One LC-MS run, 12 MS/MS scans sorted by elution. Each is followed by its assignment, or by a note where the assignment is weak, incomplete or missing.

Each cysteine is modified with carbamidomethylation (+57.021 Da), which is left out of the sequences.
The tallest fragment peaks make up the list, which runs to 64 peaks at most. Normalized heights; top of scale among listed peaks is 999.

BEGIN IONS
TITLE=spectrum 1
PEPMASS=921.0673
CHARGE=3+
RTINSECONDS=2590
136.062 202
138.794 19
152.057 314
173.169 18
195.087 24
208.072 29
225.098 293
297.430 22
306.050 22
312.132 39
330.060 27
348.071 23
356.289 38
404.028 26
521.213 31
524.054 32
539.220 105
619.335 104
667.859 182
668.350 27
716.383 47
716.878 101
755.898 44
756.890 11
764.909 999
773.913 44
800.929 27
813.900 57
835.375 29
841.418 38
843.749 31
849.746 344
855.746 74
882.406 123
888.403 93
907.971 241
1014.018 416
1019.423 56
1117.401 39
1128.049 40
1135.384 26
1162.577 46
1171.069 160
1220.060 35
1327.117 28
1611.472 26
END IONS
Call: SHSGTS[+79.9663]PDNTAPPPPPPRPQPSHS[+79.9663]R
Conf.: 45%
Competing matches: SHSGTS[+79.9663]PDNTAPPPPPPRPQPS[+79.9663]HSR 35%
Peak identities (best match): 225.098 b2+ | 312.132 b3+ | 539.220 b6-H3PO4+ | 619.335 y11-H3PO4++ | 667.859 y12-H3PO4++ | 716.383 y13-H3PO4++ | 764.909 y14-H3PO4++ | 813.900 y14++ | 888.403 parent-H3PO4+++ | 907.971 y17-H3PO4++ | 1014.018 y19-H3PO4++ | 1117.401 b11-H2O+ | 1135.384 b11+ | 1220.060 y23-H3PO4++

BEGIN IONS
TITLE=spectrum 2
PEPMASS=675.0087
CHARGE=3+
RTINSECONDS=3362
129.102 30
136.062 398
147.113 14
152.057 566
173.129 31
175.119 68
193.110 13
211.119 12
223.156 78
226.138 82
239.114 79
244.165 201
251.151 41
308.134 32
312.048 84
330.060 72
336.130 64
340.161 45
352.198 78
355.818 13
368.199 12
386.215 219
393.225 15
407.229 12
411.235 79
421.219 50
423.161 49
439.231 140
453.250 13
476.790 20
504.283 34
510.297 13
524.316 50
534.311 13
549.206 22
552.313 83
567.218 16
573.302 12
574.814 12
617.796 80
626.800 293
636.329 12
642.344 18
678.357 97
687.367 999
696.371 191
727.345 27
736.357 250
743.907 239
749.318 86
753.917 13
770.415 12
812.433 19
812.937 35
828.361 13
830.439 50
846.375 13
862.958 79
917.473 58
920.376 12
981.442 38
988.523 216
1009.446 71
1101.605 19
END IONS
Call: VTTHIPQTPVRPET[+79.9663]PNR
Conf.: 60%
Competing matches: VTTHIPQT[+79.9663]PVRPETPNR 35%
Peak identities (best match): 173.129 a2+ | 175.119 y1+ | 340.161 internal-TTH | 352.198 internal-THI | 386.215 y3+ | 411.235 a4+ | 421.219 b4-H2O+ | 439.231 b4+ | 453.250 internal-TTHI | 524.316 a5+ | 552.313 b5+ | 574.814 y10-H3PO4++ | 642.344 parent-H3PO4+++ | 687.367 y12-H3PO4++ | 727.345 y12-H2O++ | 736.357 y12++ | 743.907 y13-H3PO4++ | 770.415 b14-H3PO4++ | 812.433 y14-H3PO4++ | 812.937 y14-H3PO4++ M+1 | 862.958 y15-H3PO4++

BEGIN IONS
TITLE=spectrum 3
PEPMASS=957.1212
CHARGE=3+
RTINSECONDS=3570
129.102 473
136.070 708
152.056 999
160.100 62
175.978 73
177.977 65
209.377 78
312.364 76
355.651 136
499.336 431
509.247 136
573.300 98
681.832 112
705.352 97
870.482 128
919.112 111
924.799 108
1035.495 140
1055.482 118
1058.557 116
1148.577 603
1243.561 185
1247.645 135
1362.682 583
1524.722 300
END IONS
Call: KVTGTEGSSSTLVDYTSTSSTGGS[+79.9663]PVRK
Conf.: 80%
Competing matches: KVTGTEGSSSTLVDYTSTSST[+79.9663]GGSPVRK 5%
Peak identities (best match): 129.102 y1-H2O+ | 499.336 y4+ | 509.247 b11-H2O++ | 573.300 y12-H3PO4++ | 681.832 b14++ | 705.352 y6-H2O+ | 870.482 y9-H3PO4+ | 1035.495 b11+ | 1055.482 y10+ | 1058.557 y11-H3PO4+ | 1148.577 b12+ | 1243.561 y12+ | 1247.645 b13+ | 1362.682 b14+ | 1524.722 y15-H3PO4+

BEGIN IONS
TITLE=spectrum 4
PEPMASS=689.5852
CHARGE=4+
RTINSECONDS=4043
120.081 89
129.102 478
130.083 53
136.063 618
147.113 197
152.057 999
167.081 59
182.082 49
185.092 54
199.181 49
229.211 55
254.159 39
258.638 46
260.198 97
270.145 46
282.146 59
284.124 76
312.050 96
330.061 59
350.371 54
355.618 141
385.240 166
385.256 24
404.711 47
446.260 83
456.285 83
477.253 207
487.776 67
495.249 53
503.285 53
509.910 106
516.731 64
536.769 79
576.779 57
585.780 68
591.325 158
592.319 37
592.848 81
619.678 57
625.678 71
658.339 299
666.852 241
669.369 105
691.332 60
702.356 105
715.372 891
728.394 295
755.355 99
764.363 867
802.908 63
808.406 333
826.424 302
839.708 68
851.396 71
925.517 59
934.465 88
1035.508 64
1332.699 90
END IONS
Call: VKVEPADSVESSPPSITHS[+79.9663]PQNELK
Conf.: 95%
Peak identities: 129.102 y1-H2O+ | 147.113 y1+ | 167.081 internal-SP-H2O | 185.092 internal-SP | 260.198 y2+ | 282.146 internal-SPP | 284.124 internal-PAD | 404.711 b8-H2O++ | 456.285 b4+ | 503.285 y4+ | 509.910 y13+++ | 516.731 y8++ | 666.852 y12-H3PO4++ | 715.372 y13-H3PO4++ | 728.394 y6+ | 755.355 y13-H2O++ | 764.363 y13++ | 802.908 b16-H2O++ | 808.406 b8-H2O+ | 826.424 b8+ | 851.396 y15++ | 925.517 b9+ | 934.465 y8-H3PO4+ | 1035.508 y9-H3PO4+ | 1332.699 y12-H3PO4+

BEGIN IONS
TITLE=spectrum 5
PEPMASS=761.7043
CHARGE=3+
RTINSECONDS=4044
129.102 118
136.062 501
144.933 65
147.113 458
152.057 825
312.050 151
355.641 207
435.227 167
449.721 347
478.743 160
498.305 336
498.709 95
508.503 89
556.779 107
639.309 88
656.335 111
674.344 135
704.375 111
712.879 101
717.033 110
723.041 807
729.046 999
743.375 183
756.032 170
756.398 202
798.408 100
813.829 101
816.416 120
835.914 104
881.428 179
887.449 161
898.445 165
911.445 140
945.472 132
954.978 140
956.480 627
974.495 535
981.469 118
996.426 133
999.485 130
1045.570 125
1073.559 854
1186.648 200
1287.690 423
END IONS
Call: RLIDSSGSASVLTHSS[+79.9663]SGNSLK
Conf.: 35%
Competing matches: RLIDSSGSASVLTHSSS[+79.9663]GNSLK 30%; RLIDSSGSASVLTHSSSGNS[+79.9663]LK 20%
Peak identities (best match): 129.102 y1-H2O+ | 147.113 y1+ | 435.227 b9-H2O++ | 449.721 y9-H3PO4++ | 478.743 b10-H2O++ | 498.305 b4+ | 498.709 y9++ | 556.779 y11-H3PO4++ | 674.344 y7-H3PO4+ | 704.375 b14-NH3++ | 712.879 b14++ | 729.046 parent-H3PO4+++ | 756.032 parent-NH3+++ | 756.398 b15++ | 798.408 b8-H2O+ | 816.416 b8+ | 887.449 b9+ | 898.445 y9-H3PO4+ | 956.480 b10-H2O+ | 974.495 b10+ | 996.426 y9+ | 999.485 y10-H3PO4+ | 1045.570 a11+ | 1073.559 b11+ | 1186.648 b12+ | 1287.690 b13+

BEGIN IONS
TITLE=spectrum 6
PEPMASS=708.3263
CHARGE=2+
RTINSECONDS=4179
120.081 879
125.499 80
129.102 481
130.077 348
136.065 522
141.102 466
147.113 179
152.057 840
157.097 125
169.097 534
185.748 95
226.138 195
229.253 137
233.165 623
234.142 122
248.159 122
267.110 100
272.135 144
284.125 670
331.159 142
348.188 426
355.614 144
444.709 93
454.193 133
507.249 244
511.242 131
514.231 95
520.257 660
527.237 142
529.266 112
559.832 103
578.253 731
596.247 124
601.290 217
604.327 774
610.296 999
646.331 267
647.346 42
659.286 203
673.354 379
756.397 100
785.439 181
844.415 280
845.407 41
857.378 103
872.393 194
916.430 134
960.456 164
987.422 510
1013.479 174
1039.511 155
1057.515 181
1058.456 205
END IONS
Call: LFPADTS[+79.9663]PSTATK
Conf.: 95%
Peak identities: 120.081 imm. F | 129.102 y1-H2O+ | 147.113 y1+ | 233.165 a2+ | 248.159 y2+ | 284.125 internal-PAD | 529.266 y11-H3PO4++ | 578.253 y11++ | 604.327 y6+ | 673.354 y7-H3PO4+ | 872.393 y8+ | 960.456 y10-H3PO4+ | 987.422 y9+ | 1057.515 y11-H3PO4+ | 1058.456 y10+

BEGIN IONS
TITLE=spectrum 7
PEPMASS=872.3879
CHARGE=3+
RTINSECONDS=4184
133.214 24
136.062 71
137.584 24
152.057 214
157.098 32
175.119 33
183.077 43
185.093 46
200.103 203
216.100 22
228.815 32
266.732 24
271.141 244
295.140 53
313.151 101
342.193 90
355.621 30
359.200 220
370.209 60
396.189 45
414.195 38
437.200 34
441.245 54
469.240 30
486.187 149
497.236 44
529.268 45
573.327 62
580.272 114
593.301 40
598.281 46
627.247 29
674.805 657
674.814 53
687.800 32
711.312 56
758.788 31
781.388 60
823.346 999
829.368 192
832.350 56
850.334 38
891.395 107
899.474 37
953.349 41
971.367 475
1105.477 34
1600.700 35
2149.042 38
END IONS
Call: AQAVASTSTVPSPSQTMPSCTS[+79.9663]PSR
Conf.: 80%
Competing matches: AQAVASTSTVPSPSQTMPSCT[+79.9663]SPSR 10%
Peak identities (best match): 175.119 y1+ | 183.077 b2-NH3+ | 200.103 b2+ | 271.141 b3+ | 295.140 internal-PSQ-H2O | 313.151 internal-PSQ | 359.200 y3+ | 370.209 b4+ | 414.195 internal-PSQT | 437.200 y8-H3PO4++ | 441.245 b5+ | 486.187 y8++ | 497.236 internal-PSPSQ | 529.268 y5-H3PO4+ | 598.281 internal-PSPSQT | 627.247 y5+ | 850.334 y15++ | 953.349 y8-H2O+ | 971.367 y8+ | 1105.477 y10-H3PO4+

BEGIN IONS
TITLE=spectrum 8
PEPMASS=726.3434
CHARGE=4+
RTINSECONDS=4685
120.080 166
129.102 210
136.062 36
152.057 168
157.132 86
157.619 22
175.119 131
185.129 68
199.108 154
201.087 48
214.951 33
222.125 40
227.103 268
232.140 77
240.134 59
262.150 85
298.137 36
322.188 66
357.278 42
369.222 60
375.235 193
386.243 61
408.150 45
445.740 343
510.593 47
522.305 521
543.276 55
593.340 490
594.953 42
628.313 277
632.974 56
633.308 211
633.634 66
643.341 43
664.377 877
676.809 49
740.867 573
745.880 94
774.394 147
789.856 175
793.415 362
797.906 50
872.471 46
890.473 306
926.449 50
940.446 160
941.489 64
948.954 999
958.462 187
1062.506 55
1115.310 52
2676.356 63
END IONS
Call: KEKPELSEPS[+79.9663]HLNGPSSDPEAAFLSR
Conf.: 40%
Competing matches: KEKPELSEPSHLNGPS[+79.9663]SDPEAAFLSR 25%; KEKPELSEPSHLNGPSS[+79.9663]DPEAAFLSR 20%
Peak identities (best match): 120.080 imm. F | 175.119 y1+ | 199.108 internal-PE-CO | 201.087 internal-EA | 227.103 internal-PE | 240.134 b2-H2O+ | 262.150 y2+ | 375.235 y3+ | 386.243 b3+ | 445.740 y8++ | 522.305 y4+ | 593.340 y5+ | 664.377 y6+ | 793.415 y7+ | 872.471 y8-H2O+ | 890.473 y8+ | 941.489 b8+

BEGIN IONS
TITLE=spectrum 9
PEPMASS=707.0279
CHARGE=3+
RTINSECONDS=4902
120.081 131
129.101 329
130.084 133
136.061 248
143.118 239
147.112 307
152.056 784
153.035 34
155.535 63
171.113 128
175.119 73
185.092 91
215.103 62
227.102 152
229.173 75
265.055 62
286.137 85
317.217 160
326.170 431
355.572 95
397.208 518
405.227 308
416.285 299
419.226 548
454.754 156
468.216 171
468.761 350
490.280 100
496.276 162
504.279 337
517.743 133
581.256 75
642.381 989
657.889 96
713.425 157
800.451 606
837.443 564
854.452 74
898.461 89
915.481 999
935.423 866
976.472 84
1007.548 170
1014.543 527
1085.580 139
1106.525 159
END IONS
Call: S[+79.9663]PSSKPSLAVAVDSAPEVAVK
Conf.: 30%
Competing matches: SPSSKPS[+79.9663]LAVAVDSAPEVAVK 25%; SPS[+79.9663]SKPSLAVAVDSAPEVAVK 25%; SPSS[+79.9663]KPSLAVAVDSAPEVAVK 15%
Peak identities (best match): 129.101 y1-H2O+ | 130.084 y1-NH3+ | 143.118 internal-AV-CO | 147.112 y1+ | 171.113 internal-AV | 185.092 internal-PS | 215.103 internal-VD | 227.102 internal-PE | 265.055 b2+ | 286.137 internal-AVD | 317.217 y3+ | 326.170 internal-PEV | 397.208 internal-APEV | 416.285 y4+ | 419.226 b9-H3PO4++ | 468.216 b9++ | 468.761 b10-H3PO4++ | 496.276 internal-PEVAV | 504.279 b11-H3PO4++ | 517.743 b10++ | 642.381 y6+ | 713.425 y7+ | 800.451 y8+ | 837.443 b9-H3PO4+ | 898.461 y9-NH3+ | 915.481 y9+ | 935.423 b9+ | 1007.548 b11-H3PO4+ | 1014.543 y10+ | 1085.580 y11+

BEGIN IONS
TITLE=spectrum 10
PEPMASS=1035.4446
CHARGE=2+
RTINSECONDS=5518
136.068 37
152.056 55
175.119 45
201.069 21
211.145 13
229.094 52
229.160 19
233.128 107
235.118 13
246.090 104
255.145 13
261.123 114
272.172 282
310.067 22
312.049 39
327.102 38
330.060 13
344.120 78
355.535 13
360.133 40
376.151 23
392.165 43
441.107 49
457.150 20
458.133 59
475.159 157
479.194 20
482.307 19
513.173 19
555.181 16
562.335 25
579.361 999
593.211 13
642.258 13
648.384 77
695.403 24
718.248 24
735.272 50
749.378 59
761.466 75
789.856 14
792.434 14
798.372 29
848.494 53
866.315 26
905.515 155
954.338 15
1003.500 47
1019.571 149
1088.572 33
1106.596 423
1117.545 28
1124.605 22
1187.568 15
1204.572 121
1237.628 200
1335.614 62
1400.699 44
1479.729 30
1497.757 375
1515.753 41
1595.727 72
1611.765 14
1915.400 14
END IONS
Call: KFES[+79.9663]MYVEKLYGPY[+79.9663]R
Conf.: 40%
Competing matches: KFES[+79.9663]MYVEKLY[+79.9663]GPYR 30%; KFESMY[+79.9663]VEKLY[+79.9663]GPYR 10%
Peak identities (best match): 175.119 y1+ | 555.181 b4-NH3+ | 718.248 y5-NH3+ | 866.315 b6+ | 1187.568 y9-NH3+ | 1204.572 y9+ | 1237.628 b10-H3PO4+ | 1335.614 b10+ | 1400.699 b11-H3PO4+

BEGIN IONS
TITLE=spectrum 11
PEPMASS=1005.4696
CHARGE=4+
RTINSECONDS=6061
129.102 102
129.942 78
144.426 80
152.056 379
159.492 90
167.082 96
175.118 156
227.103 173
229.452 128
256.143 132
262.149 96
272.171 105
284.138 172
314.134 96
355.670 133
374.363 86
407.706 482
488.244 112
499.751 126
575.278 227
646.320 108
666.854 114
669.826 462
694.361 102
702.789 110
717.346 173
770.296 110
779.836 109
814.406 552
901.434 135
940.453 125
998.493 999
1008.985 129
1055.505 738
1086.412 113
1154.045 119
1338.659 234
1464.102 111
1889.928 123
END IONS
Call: QSHFPETLGPPSASS[+79.9663]PESPVLAASPEPWGPSPAASPESR
Conf.: 25%
Competing matches: QSHFPETLGPPSASSPES[+79.9663]PVLAASPEPWGPSPAASPESR 25%; QSHFPETLGPPSASSPESPVLAAS[+79.9663]PEPWGPSPAASPESR 25%; QSHFPETLGPPSAS[+79.9663]SPESPVLAASPEPWGPSPAASPESR 5%
Peak identities (best match): 175.118 y1+ | 227.103 internal-PE | 256.143 internal-PW-CO | 262.149 y2+ | 284.138 internal-PW | 314.134 internal-PES | 407.706 y8++ | 488.244 y4+ | 499.751 y10++ | 575.278 y5+ | 646.320 y6+ | 669.826 y13++ | 717.346 y7+ | 814.406 y8+ | 901.434 y9+ | 940.453 b8+ | 998.493 y10+ | 1055.505 y11+ | 1338.659 y13+ | 1889.928 y19-NH3+

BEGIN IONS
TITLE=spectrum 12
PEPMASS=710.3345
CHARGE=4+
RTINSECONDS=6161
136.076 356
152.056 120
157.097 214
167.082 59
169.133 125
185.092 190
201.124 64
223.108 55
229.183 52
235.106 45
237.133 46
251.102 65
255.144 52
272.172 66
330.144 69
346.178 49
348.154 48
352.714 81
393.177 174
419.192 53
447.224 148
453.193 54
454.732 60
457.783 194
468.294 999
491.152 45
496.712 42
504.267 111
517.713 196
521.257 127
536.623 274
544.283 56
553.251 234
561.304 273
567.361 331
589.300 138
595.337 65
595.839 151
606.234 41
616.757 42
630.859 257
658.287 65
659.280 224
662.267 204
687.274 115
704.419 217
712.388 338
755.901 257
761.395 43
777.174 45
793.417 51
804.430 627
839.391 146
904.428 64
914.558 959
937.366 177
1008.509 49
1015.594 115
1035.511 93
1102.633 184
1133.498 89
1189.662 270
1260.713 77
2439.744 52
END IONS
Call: ISYT[+79.9663]PPES[+79.9663]PVPSYASSTPLHVPVPR
Conf.: 95%
Peak identities: 136.076 imm. Y | 157.097 internal-PS-CO | 167.082 internal-PS-H2O | 185.092 internal-PS | 201.124 b2+ | 223.108 internal-SY-CO | 235.106 internal-YA | 237.133 internal-HV | 251.102 internal-SY | 255.144 y2-NH3+ | 272.172 y2+ | 330.144 internal-PSY-H2O | 346.178 b3-H2O+ | 348.154 internal-PSY | 352.714 y6++ | 419.192 internal-PSYA | 447.224 b4-H3PO4+ | 457.783 y8++ | 468.294 y4+ | 491.152 internal-PPES[+79.9663] | 504.267 y14+++ | 536.623 y15+++ | 544.283 b5-H3PO4+ | 567.361 y5+ | 595.337 y11++ | 630.859 y12++ | 687.274 internal-PPES[+79.9663]PV | 704.419 y6+ | 712.388 y13++ | 755.901 y14++ | 804.430 y15++ | 914.558 y8+ | 937.366 b8-H3PO4+ | 1015.594 y9+ | 1102.633 y10+ | 1133.498 b10-H3PO4+ | 1189.662 y11+ | 1260.713 y12+

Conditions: This sample is of Homo sapiens origin. The study asks how bone marrow adipocytes change the signalling of acute lymphoblastic leukaemia cells. Nalm-6 cells were co-cultured with 3T3-L1 adipocytes or pre-adipocytes for 24 or 72 h, then profiled by label-free phosphoproteomics. There were two biological replicates per condition, each injected twice. Proteolytic enzyme: trypsin. MS used: Q Exactive.